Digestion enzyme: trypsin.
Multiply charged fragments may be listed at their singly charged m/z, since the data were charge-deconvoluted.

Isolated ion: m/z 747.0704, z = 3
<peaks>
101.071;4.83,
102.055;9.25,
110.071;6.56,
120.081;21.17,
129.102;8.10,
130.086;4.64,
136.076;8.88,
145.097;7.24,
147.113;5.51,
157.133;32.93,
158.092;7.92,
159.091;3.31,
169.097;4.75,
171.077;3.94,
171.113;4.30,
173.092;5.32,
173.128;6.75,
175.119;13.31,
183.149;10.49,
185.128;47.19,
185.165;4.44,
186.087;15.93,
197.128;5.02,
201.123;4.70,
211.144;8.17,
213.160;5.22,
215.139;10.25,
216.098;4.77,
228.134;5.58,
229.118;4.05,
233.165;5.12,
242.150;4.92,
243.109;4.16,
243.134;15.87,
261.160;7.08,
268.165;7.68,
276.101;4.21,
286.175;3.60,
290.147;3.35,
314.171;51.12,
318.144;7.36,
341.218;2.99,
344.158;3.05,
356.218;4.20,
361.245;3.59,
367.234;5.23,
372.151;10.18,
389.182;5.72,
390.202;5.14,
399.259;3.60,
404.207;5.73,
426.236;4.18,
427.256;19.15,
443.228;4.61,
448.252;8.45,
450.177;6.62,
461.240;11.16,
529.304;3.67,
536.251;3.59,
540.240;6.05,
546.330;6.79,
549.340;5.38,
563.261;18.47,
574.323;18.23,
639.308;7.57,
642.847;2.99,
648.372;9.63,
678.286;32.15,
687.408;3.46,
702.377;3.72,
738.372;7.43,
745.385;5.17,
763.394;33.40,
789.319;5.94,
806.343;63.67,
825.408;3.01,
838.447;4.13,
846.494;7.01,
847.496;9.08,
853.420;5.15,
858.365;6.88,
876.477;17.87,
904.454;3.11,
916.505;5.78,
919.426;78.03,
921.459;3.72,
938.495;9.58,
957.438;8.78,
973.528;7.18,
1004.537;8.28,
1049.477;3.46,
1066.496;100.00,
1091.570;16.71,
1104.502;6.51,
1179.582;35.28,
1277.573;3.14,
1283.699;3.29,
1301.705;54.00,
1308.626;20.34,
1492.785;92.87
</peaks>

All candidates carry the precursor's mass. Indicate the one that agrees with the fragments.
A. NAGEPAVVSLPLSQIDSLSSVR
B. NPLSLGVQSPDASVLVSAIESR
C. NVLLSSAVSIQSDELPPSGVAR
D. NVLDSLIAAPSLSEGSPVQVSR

Option A, NAGEPAVVSLPLSQIDSLSSVR.

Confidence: 0.99
Marked peaks: imm(Q) = 101.07 | imm(E) = 102.06 | a2 = 158.09 | y1 = 175.12 | b2 = 186.09 | b3 = 243.11 | a4 = 344.16 | b4 = 372.15 | y4 = 448.25 | b6 = 540.24 | b7 = 639.31 | y12-NH3^2 = 642.85 | y6 = 648.37 | b8 = 738.37 | y7-H2O = 745.39 | y7 = 763.39 | b9 = 825.41 | y8 = 876.48 | b10-NH3 = 921.46 | b10 = 938.50 | y9 = 1004.54 | y10 = 1091.57 | y12-H2O = 1283.70 | y12 = 1301.71